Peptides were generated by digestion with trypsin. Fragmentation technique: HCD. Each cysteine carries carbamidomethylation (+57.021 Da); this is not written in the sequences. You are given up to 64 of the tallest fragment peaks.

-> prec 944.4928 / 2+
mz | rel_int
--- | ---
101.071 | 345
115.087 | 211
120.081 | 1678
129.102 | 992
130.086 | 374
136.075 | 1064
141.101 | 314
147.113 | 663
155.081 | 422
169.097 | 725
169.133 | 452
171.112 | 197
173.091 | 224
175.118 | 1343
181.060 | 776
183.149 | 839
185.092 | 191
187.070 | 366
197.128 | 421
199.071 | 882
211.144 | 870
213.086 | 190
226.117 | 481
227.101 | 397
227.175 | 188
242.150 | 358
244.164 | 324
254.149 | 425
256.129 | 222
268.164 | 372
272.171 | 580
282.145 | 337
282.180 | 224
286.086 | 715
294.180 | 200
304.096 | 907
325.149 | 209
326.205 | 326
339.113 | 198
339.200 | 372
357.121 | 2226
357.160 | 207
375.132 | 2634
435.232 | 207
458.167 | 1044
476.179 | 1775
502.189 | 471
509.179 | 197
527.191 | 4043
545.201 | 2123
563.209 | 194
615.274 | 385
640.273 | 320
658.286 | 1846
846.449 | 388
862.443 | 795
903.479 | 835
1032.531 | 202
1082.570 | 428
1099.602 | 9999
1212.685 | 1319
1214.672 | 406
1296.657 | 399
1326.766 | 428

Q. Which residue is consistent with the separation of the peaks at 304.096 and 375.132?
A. Observed 71.036, residue mass 71.037, matched to alanine (A).

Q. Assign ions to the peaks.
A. y1 +R 175.118, y7 903.479, y9 +PV 1099.602, y10 +I 1212.685, b2 +(+42.01)-CT 304.096, b3 +A 375.132, b4 +T 476.179, b5 +S 563.209, y9-NH3 1082.570, b2-H2O 286.086, b3-H2O 357.121, b4-H2O 458.167, b5-H2O 545.201, b6-H2O 658.286, int GP 155.081, int PV-CO 169.133, int TA 173.091, int IP-CO 183.149, int PV 197.128, int IP 211.144, int LI 227.175, int IQ 242.150, int PVG 254.149, int GPI 268.164, int PIQ 339.200, Imm-Q 101.071, Imm-F 120.081

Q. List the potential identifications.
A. (+42.01)-CTATSLIPVGPIQWFR, probability 99%

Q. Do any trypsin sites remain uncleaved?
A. No missed cleavages.

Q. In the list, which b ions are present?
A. b2, b3, b4 and b5.

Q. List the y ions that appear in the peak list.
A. y1, y7, y9 and y10.

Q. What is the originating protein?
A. Tyrosine-protein phosphatase non-receptor type substrate 1 (SIRPA, P78324), residues 55 to 70.